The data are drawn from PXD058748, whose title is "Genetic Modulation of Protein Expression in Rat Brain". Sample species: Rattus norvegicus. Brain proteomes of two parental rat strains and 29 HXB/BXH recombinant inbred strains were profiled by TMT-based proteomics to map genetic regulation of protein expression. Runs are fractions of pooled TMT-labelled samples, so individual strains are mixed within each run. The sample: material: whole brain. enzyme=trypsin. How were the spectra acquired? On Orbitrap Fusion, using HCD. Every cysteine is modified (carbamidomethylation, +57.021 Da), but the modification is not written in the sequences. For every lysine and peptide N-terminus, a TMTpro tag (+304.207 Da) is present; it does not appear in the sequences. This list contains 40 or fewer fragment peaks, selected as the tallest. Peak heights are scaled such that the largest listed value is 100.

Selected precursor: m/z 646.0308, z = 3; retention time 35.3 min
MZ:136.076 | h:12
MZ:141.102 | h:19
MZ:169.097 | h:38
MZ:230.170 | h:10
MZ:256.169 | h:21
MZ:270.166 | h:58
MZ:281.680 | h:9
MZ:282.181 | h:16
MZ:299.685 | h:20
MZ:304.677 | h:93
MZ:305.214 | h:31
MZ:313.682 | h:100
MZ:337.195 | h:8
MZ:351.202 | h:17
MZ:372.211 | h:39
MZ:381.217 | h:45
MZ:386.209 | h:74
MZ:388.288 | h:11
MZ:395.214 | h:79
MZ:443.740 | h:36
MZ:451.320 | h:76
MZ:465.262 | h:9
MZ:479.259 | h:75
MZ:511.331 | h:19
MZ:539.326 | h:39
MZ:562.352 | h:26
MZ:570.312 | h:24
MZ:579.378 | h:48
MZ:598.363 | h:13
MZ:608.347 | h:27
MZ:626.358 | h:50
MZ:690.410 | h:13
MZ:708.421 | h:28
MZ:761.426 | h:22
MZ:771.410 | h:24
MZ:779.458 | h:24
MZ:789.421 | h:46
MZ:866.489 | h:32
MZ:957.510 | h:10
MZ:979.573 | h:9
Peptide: PHSYPALSAEQK
How sure: almost certain, 99%
Other contenders: n/a
Modified residues: only the fixed ones; Calculated monoisotopic mass: 1935.0711 Da; Precursor mass error: -0.3 ppm; Cleavages seen: 10 of 11; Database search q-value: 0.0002; Protein's organism: Rattus norvegicus; Observed mass: 1935.071 Da
Fragment ions:
MZ:136.076 | h:12 | label:Y immonium
MZ:141.102 | h:19 | label:internal PA-28
MZ:169.097 | h:38 | label:internal PA
MZ:230.170 | h:10 | label:?
MZ:256.169 | h:21 | label:?
MZ:270.166 | h:58 | label:b2^2+
MZ:281.680 | h:9 | label:y2-17^2+
MZ:282.181 | h:16 | label:internal PAL
MZ:299.685 | h:20 | label:?
MZ:304.677 | h:93 | label:b3-18^2+
MZ:305.214 | h:31 | label:whole tag
MZ:313.682 | h:100 | label:b3^2+
MZ:337.195 | h:8 | label:?
MZ:351.202 | h:17 | label:?
MZ:372.211 | h:39 | label:?
MZ:381.217 | h:45 | label:?
MZ:386.209 | h:74 | label:b4-18^2+
MZ:388.288 | h:11 | label:?
MZ:395.214 | h:79 | label:b4^2+
MZ:443.740 | h:36 | label:b5^2+
MZ:451.320 | h:76 | label:y1
MZ:465.262 | h:9 | label:?
MZ:479.259 | h:75 | label:b6^2+
MZ:511.331 | h:19 | label:a2
MZ:539.326 | h:39 | label:b2
MZ:562.352 | h:26 | label:y2-17
MZ:570.312 | h:24 | label:b8-18^2+
MZ:579.378 | h:48 | label:y2
MZ:598.363 | h:13 | label:a3
MZ:608.347 | h:27 | label:b3-18
MZ:626.358 | h:50 | label:b3
MZ:690.410 | h:13 | label:y3-18
MZ:708.421 | h:28 | label:y3
MZ:761.426 | h:22 | label:a4
MZ:771.410 | h:24 | label:b4-18
MZ:779.458 | h:24 | label:y4
MZ:789.421 | h:46 | label:b4
MZ:866.489 | h:32 | label:y5
MZ:957.510 | h:10 | label:b6
MZ:979.573 | h:9 | label:y6